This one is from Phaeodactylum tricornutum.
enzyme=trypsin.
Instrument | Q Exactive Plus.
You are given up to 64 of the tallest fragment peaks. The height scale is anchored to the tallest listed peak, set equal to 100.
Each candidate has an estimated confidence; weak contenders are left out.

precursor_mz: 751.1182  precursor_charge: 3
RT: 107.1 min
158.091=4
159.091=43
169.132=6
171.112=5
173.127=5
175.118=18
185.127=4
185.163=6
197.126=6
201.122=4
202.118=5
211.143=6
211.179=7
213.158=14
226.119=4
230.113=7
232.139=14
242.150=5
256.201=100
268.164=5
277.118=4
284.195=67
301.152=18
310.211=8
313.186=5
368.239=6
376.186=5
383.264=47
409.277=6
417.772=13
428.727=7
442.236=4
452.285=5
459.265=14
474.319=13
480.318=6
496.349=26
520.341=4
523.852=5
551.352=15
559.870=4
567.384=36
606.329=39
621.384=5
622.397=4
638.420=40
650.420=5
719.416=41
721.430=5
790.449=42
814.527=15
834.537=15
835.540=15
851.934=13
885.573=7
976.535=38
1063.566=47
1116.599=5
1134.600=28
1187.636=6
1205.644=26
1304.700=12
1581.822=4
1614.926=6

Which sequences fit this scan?
#1 (cam)-LIVIAAPVLVAASWALFNIGR: 0.85

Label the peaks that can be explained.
{"y1": 175.118, "y2": 232.139, "y4": 459.265, "y5": 606.329, "y6": 719.416, "y7": 790.449, "y8": 976.535, "y9": 1063.566, "y10": 1134.600, "y11": 1205.644, "y12": 1304.700, "b1": 171.112, "b2": 284.195, "b3": 383.264, "b4": 496.349, "b5": 567.384, "b6": 638.420, "b8": 834.537, "y1-NH3": 158.091, "y4-NH3": 442.236, "y10-H2O": 1116.599, "y11-H2O": 1187.636, "a2": 256.201, "int(PV-CO)": 169.132, "int(IA)": 185.127, "int(IV-CO)": 185.163, "int(PV)": 197.126, "int(IV)": 213.158, "int(AAS)": 230.113, "int(VAA)": 242.150, "int(APV)": 268.164, "int(PVL)": 310.211, "int(PVLV)": 409.277, "int(PVLVA)": 480.318, "int(PVLVAA)": 551.352, "imm W": 159.091, "b8 M+1": 835.540}

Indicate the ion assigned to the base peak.
The peak at m/z 256.201 comes from a2, that is, the first 2 residues (LI), charge 1+, minus CO.

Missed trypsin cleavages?
Count: 0.

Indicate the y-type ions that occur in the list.
y1, y2, y4, y5, y6, y7, y8, y9, y10, y11 and y12.

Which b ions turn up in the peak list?
b1, b2, b3, b4, b5, b6 and b8.